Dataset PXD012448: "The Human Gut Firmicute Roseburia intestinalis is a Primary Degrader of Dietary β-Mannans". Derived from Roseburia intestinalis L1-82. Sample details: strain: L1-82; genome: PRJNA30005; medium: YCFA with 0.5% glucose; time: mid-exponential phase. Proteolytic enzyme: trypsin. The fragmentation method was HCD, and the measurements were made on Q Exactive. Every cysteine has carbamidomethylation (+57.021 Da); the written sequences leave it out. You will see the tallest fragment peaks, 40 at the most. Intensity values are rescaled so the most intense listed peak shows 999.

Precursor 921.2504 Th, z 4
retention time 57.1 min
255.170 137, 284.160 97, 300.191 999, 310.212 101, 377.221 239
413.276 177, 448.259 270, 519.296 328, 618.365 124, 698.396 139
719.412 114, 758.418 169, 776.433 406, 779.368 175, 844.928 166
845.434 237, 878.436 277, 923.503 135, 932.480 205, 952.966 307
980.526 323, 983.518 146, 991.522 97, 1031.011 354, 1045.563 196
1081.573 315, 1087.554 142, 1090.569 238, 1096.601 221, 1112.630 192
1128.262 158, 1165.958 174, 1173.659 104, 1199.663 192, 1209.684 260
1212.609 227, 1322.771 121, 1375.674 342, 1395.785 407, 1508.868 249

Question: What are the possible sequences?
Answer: {"SVLLTAEELRSPVILGVSEGAGKYMTGFGTVAAMVK": "near certain"}

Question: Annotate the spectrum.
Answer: b3 300.191; b13 1395.785; y8 776.433; y21^2+ 1031.011; y13 1375.674; y5 519.296; y10 980.526; y11 1081.573; y19^2+ 952.966; y4 448.259; b14 1508.868; y3 377.221; y32^3+ 1090.569; y17^2+ isotope 845.434; y12 1212.609; b10 1112.630; b11 1199.663; b4 413.276; y34^3+ 1165.958; y8-18 758.418; y17^2+ 844.928; y33^3+ 1128.262; y22^2+ 1087.554; b13^2+ 698.396; y9 923.503; y6 618.365; y7 719.412; internal PVI 310.212; internal SPV 284.160

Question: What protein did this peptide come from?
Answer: Fructose-1,6-bisphosphate aldolase, class II (fba, C7G5D8), residues 32 to 67.

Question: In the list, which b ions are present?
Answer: b3, b4, b10, b11, b13 and b14.

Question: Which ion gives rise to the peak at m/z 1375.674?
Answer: For m/z 1375.674, the assignment is y13: the last 13 residues (YMTGFGTVAAMVK), charge 1+.